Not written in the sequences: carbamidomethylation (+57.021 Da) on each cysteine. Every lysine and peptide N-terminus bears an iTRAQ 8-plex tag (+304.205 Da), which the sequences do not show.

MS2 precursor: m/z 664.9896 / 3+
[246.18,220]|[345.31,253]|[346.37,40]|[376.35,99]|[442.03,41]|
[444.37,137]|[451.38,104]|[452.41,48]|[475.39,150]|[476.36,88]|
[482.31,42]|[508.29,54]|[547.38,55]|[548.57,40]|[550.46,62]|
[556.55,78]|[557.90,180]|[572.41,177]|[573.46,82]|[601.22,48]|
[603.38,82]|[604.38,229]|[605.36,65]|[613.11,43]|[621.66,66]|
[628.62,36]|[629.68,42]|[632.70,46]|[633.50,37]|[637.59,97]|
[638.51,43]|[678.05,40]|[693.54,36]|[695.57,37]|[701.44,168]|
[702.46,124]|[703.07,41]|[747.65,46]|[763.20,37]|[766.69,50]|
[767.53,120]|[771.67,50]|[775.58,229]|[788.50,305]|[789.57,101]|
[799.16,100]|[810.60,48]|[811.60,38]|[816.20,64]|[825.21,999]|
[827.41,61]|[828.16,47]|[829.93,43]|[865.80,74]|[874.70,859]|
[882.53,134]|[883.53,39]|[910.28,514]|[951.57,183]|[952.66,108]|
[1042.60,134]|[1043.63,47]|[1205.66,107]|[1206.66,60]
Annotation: {"246.18": "y2 +AR", "345.31": "y3 +V", "444.37": "y4 +V", "572.41": "y5 +Q", "701.44": "y6 +E", "788.50": "y7 +S", "951.57": "y8 +Y", "556.55": "y9^2+ +C", "695.57": "y11^2+ +YD", "376.35": "b1 +A", "475.39": "b2 +V", "604.38": "b3 +E", "767.53": "b4 +Y", "882.53": "b5 +D", "1042.60": "b6 +C", "1205.66": "b7 +Y", "603.38": "b7^2+", "775.58": "b10^2+ +SEQ", "825.21": "b11^2+ +V", "874.70": "b12^2+ +V", "910.28": "b13^2+ +A", "547.38": "y9-18^2+", "573.46": "y5 isotope", "605.36": "b3 isotope", "789.57": "y7 isotope", "883.53": "b5 isotope", "952.66": "y8 isotope", "1043.63": "b6 isotope", "1206.66": "b7 isotope"}
Candidates:
- AVEYDCYSEQVVAR: 99%
Modifications: only the fixed ones; Chemical formula: C79[13C]7H133N22[15N]O29S; Precursor error: -4.8 ppm; Matched intensity: 74%; Cleavages seen: 13 of 13; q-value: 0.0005; Measured neutral mass: 1991.947 Da

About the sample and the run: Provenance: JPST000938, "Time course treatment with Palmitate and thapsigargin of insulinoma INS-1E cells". The sample was obtained from Rattus rattus. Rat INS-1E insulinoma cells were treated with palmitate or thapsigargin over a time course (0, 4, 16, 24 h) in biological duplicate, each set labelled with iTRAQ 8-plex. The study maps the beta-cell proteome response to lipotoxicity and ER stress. The sample: material: INS-1E insulinoma cells; strain: INS-1E. Cleavage enzyme: trypsin. Which instrument and fragmentation? LTQ Orbitrap Velos and CID. MS2 resolution: low (0.5 m/z tolerance).